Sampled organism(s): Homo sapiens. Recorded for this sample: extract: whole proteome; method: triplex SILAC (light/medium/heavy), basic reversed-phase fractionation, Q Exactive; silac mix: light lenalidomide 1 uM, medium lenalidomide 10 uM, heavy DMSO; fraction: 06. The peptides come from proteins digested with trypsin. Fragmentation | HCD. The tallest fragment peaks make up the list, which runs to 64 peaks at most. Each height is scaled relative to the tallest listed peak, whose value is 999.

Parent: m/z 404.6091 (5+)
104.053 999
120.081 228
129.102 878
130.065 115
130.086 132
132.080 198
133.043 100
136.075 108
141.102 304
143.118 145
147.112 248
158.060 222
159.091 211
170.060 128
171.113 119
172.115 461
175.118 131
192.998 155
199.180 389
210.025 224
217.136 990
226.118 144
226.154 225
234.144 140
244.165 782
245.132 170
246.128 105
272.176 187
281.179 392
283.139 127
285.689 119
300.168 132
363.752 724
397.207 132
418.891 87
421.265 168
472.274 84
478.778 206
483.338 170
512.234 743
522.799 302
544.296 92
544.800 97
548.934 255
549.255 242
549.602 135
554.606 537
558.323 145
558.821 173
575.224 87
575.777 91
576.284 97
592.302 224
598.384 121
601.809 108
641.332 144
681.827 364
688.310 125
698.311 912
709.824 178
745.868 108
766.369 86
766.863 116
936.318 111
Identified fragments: 104.053: imm. M; 129.102: y1-H2O; 130.086: y1-NH3; 133.043: imm. C(cam); 147.112: y1; 217.136: a2; 226.154: y2-H2O; 244.165: y2; 245.132: b2; 281.179: y7+++; 300.168: GNK internal; 363.752: y6++; 421.265: y7++; 478.778: y8++; 483.338: KRVV internal; 544.296: y9++; 544.800: y9++ isotope; 554.606: y14+++; 592.302: y15+++; 601.809: y10++; 681.827: y11++; 745.868: y12++
Proposed sequence: MLLGNKC(+57.02)DMDDKRVVPK
Match probability: 0.99
PTMs: carbamidomethylation on C7
Calculated monoisotopic mass: 2018.0111 Da
Precursor error: -1.0 ppm
Organism: Homo sapiens
Neutral mass: 2018.009 Da
Order not fixed by the main ion series: M1-L2, G4-N5, K12-V15